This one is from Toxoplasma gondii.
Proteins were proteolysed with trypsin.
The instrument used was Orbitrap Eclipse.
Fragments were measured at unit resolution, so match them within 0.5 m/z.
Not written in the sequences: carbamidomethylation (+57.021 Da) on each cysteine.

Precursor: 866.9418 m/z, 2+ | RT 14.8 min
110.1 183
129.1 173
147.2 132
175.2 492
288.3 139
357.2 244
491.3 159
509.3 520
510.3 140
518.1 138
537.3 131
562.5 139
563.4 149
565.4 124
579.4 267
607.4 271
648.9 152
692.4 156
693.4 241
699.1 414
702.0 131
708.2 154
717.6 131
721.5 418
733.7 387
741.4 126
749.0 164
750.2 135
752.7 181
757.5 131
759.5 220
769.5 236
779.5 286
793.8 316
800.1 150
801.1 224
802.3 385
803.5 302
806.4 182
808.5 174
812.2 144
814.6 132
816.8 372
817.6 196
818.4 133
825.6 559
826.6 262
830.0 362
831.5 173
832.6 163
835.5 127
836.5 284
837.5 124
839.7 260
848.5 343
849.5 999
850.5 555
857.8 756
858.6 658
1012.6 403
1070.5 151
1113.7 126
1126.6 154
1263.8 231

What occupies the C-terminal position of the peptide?
Lysine, symbol K.

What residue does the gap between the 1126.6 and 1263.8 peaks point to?
A gap of 137.2 fits histidine (H), residue mass 137.1.

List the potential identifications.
{"VEQLHNPDYKPGAHK": "99%"}

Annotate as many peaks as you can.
{"110.1": "imm H", "129.1": "y(1)-H2O", "147.2": "y(1)", "357.2": "b(3)", "491.3": "y(5)-H2O", "509.3": "y(5)", "510.3": "y(5) 13C", "579.4": "a(5)", "607.4": "b(5)", "693.4": "a(6)", "721.5": "b(6)", "817.6": "y(14) 2+", "857.8": "precursor-H2O 2+", "1012.6": "y(9)", "1126.6": "y(10)", "1263.8": "y(11)"}

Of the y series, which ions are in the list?
y1, y5, y9, y10, y11 and y14.

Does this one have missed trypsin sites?
No missed cleavages.

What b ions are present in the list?
b3, b5 and b6.